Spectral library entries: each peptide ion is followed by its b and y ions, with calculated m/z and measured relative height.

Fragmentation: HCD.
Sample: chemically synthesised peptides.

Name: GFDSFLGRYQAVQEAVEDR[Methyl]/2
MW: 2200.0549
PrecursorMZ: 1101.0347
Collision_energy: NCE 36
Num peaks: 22
189.135 58 y1
205.097 3 b2
304.162 22 y2
320.124 4 b3
407.156 5 b4
433.204 4 y3
532.273 3 y4
603.310 17 y5
732.352 3 y6
824.426 4 y14++
860.411 4 y7
880.431 8 b8
941.476 100 y16++
959.479 4 y8
1030.516 13 y9
1158.575 8 y10
1171.553 4 b10
1242.590 3 b11
1321.638 15 y11
1341.659 8 b12
1598.760 3 b14
1897.908 3 b17

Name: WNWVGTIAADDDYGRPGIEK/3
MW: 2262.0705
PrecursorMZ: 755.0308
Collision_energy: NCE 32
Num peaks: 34
147.113 11 y1
272.160 11 y5++
276.155 9 y2
301.130 100 b2
389.239 2 y3
446.261 1 y4
460.253 7 y8++
487.209 29 b3
517.767 4 y9++
543.314 28 y5
575.280 8 y10++
586.277 2 b4
632.794 8 y11++
668.312 21 y12++
699.415 4 y6
703.831 39 y13++
744.346 1 b6
756.436 21 y7
760.373 22 y14++
810.897 11 y15++
839.408 63 y16++
857.430 1 b7
888.942 23 y17++
919.500 34 y8
981.981 10 y18++
1034.526 16 y9
1039.003 3 y19++
1149.553 21 y10
1264.580 37 y11
1335.618 47 y12
1406.655 47 y13
1519.739 8 y14
1677.808 10 y16
1776.876 2 y17

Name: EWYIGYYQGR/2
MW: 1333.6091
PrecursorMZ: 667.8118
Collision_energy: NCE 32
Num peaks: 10
175.119 3 y1
232.140 5 y2
316.129 29 b2
360.199 5 y3
479.193 8 b3
523.262 16 y4
686.326 14 y5
743.347 100 y6
856.431 40 y7
1019.495 35 y8

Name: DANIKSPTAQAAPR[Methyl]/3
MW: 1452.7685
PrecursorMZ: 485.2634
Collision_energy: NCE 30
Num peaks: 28
143.597 2 y2++
179.116 2 y3++
187.071 22 b2
189.135 10 y1
278.664 3 y5++
286.187 25 y2
301.114 23 b3
314.182 2 y6++
357.224 36 y3
363.693 1 b7++
413.233 6 y8++
414.198 9 b4
428.262 100 y4
449.735 2 b9++
456.749 2 y9++
520.796 15 y10++
542.293 3 b5
556.320 47 y5
577.338 4 y11++
627.357 23 y6
629.325 17 b6
634.359 6 y12++
728.405 5 y7
825.458 15 y8
827.426 10 b8
898.463 6 b9
912.490 13 y9
1040.585 3 y10

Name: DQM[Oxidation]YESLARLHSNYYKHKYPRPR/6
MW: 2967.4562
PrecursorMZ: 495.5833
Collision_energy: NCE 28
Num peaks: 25
175.119 16 y1
244.093 77 b2
272.172 6 y2
318.519 81 y7+++
344.698 13 y5++
361.217 6 y8+++
391.128 58 b3
408.746 45 y6++
415.572 13 y9+++
469.926 19 y10+++
477.275 100 y7++
507.941 10 y11+++
525.326 10 y4
536.951 58 y12+++
541.323 42 y8++
554.192 19 b4
582.638 13 y13+++
620.332 13 y14+++
622.854 35 y9++
696.045 23 y16+++
704.386 23 y10++
733.740 10 y17+++
761.407 10 y11++
762.750 19 y18+++
804.923 10 y12++

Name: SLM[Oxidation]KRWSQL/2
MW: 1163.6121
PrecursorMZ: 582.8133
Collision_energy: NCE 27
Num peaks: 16
132.102 9 y1
201.123 46 b2
260.160 10 y2
347.193 6 y3
348.159 6 b3
453.237 5 b7++
476.254 6 b4
482.755 100 y7++
517.266 91 b8++
539.297 17 y8++
632.355 20 b5
689.373 35 y5
817.468 41 y6
818.434 30 b6
905.466 27 b7
964.503 51 y7

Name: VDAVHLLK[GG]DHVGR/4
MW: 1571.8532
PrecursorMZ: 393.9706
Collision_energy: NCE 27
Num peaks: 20
175.119 1 y1
215.103 4 b2
232.140 7 y2
234.638 5 y4++
286.140 2 b3
331.209 8 y3
396.891 50 y9+++
413.220 7 y6++
429.914 14 y10+++
453.593 20 y11+++
468.268 8 y4
469.762 20 y7++
491.936 100 y12+++
526.304 28 y8++
583.295 8 y5
594.833 40 y9++
644.368 6 y10++
825.433 5 y6
938.517 5 y7
1051.601 2 y8

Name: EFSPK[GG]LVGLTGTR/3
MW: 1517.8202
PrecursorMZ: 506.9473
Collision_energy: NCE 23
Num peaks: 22
175.119 1 y1
217.622 5 y4++
274.164 5 y5++
276.167 2 y2
277.118 7 b2
302.674 2 y6++
333.188 23 y3
352.208 10 y7++
364.150 3 b3
408.716 2 b6++
434.236 44 y4
458.250 3 b7++
529.819 4 y9++
547.320 13 y5
578.346 29 y10++
604.341 100 y6
621.862 31 y11++
695.396 2 y12++
703.410 15 y7
816.425 5 b6
915.493 2 b7
972.515 3 b8

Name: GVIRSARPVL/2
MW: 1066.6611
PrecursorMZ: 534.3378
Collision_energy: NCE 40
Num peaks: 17
132.102 15 y1
157.097 31 b2
231.170 8 y2
270.181 8 b3
328.223 27 y3
370.730 73 b7++
399.751 12 y7++
419.256 8 b8++
426.282 23 b4
456.293 12 y8++
468.791 19 b9++
484.324 8 y4
513.314 12 b5
555.361 23 y5
584.352 19 b6
642.393 100 y6
740.453 8 b7

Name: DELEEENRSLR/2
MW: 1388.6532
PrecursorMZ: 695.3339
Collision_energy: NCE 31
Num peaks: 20
175.119 26 y1
245.077 32 b2
288.203 3 y2
323.193 15 y5++
358.161 9 b3
375.235 8 y3
387.714 14 y6++
452.236 21 y7++
487.203 4 b4
516.757 4 y8++
573.299 42 y9++
616.246 2 b5
637.820 100 y10++
645.379 3 y5
745.289 1 b6
774.422 1 y6
903.464 2 y7
1032.507 2 y8
1102.465 3 b9
1215.549 8 b10

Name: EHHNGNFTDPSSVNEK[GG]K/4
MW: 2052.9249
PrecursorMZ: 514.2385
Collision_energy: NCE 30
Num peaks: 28
147.113 8 y1
267.109 4 b2
288.120 4 b5++
316.672 9 y4++
345.141 9 b6++
366.206 4 y5++
389.251 24 y2
404.168 5 b3
409.722 5 y6++
418.675 12 b7++
469.199 5 b8++
501.764 35 y8++
518.211 34 b4
518.293 19 y3
526.713 95 b9++
559.278 5 y9++
575.232 14 b5
618.755 9 b11++
632.336 100 y4
662.271 8 b12++
689.275 9 b6
731.405 19 y5
818.437 22 y6
836.343 5 b7
905.469 8 y7
937.391 5 b8
1002.521 4 y8
1052.418 32 b9

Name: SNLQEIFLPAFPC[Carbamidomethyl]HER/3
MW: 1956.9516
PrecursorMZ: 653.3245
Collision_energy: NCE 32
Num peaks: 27
175.119 3 y1
202.082 49 b2
304.162 2 y2
315.166 14 b3
349.656 11 y5++
423.190 9 y6++
441.220 3 y3
443.225 2 b4
458.708 2 y7++
507.235 51 y8++
563.777 12 y9++
572.267 4 b5
601.251 3 y4
637.311 3 y10++
685.352 2 b6
693.853 3 y11++
698.304 46 y5
758.374 2 y12++
832.420 1 b7
845.372 12 y6
916.409 11 y7
945.504 2 b8
1013.462 100 y8
1126.546 10 y9
1273.615 10 y10
1386.699 2 y11
1515.741 1 y12

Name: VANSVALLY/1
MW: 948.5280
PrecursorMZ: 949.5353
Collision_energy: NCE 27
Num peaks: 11
171.113 7 b2
182.081 4 y1
285.156 31 b3
295.165 21 y2
372.188 82 b4
471.256 54 b5
542.293 93 b6
578.355 4 y5
655.377 100 b7
768.461 54 b8
779.430 3 y7

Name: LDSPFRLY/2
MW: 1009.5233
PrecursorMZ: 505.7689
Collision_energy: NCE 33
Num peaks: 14
182.081 10 y1
229.118 51 b2
295.165 2 y2
316.150 7 b3
348.197 47 y5++
358.690 1 b6++
391.713 8 y6++
451.266 9 y3
598.335 38 y4
695.388 79 y5
716.373 5 b6
782.420 100 y6
829.457 2 b7
897.446 47 y7